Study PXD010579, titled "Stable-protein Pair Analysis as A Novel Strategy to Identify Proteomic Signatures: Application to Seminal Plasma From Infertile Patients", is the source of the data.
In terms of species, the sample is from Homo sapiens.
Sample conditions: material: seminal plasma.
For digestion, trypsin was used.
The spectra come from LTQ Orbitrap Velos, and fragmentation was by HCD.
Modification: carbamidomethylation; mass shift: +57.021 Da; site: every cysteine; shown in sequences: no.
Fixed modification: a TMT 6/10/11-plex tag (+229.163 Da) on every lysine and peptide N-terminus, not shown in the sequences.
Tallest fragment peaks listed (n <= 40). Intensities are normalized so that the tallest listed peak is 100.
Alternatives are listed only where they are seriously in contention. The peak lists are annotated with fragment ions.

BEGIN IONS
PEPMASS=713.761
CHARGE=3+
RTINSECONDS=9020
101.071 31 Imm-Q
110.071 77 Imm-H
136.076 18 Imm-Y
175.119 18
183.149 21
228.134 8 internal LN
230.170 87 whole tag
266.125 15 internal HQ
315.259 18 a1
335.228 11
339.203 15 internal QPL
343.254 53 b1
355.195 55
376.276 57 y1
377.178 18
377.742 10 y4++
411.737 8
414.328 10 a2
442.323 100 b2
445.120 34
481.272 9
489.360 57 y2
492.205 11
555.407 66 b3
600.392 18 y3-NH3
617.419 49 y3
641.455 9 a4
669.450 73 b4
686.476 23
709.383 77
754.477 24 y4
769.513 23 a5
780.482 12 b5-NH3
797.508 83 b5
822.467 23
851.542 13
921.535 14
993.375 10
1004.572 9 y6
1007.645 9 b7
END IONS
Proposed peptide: LVLNQPLQSYHQLK, probability 99%
Modified residues: only the fixed ones
Formula: C93[13C]8H165N23[15N]2O25
Theoretical neutral mass: 2138.2618 Da
Matched intensity: 73%
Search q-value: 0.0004
Protein: Protein-glutamine gamma-glutamyltransferase 4 (TGM4, P49221)
Species: Homo sapiens